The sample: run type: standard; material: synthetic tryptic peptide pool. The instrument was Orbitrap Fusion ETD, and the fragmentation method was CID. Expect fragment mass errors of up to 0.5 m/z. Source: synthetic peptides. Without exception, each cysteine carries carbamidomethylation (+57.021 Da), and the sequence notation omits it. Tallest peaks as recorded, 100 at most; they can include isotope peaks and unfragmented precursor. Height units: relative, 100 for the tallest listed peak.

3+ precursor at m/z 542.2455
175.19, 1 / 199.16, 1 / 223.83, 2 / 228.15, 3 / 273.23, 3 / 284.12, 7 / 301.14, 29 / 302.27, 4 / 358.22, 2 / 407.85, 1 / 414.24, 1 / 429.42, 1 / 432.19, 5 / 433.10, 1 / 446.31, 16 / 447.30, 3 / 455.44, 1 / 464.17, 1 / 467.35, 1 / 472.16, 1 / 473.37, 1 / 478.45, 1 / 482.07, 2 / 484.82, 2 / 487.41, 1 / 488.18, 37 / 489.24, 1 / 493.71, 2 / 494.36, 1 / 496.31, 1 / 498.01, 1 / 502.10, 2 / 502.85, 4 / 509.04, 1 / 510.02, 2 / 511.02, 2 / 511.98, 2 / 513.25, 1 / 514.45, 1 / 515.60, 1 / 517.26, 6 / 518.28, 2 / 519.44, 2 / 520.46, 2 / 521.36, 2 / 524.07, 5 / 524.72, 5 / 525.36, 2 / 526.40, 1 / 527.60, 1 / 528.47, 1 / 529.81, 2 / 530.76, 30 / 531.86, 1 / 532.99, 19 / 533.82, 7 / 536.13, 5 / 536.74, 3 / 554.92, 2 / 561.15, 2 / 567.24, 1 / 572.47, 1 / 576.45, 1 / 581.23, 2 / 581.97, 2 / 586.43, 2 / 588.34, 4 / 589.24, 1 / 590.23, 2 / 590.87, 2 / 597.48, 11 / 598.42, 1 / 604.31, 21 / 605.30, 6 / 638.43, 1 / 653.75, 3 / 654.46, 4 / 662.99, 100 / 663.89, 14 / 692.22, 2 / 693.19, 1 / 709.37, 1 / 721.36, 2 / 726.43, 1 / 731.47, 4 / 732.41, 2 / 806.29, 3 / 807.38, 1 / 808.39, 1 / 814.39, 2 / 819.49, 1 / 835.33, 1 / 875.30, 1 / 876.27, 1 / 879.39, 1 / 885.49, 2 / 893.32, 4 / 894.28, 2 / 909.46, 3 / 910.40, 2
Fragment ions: 446.31 -> y4 | 517.26 -> y5 | 604.31 -> y6 | 532.99 -> y10²⁺ | 597.48 -> y11²⁺ | 662.99 -> y12²⁺ | 731.47 -> y13²⁺ | 488.18 -> y13³⁺ | 301.14 -> b2 | 432.19 -> b3 | 561.15 -> b4 | 806.29 -> b6 | 893.32 -> b7 | 590.23 -> b10²⁺ | 273.23 -> a2 | 433.10 -> b3 13C | 518.28 -> y5 13C | 605.30 -> y6 13C | 807.38 -> b6 13C | 894.28 -> b7 13C
Rank 1: YHMEMNSKSAPSSR (0.99)
Matched intensity: 58%; Cleavages seen: 9 of 13; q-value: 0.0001; Order not fixed by the main ion series: M5-N6, P11-R14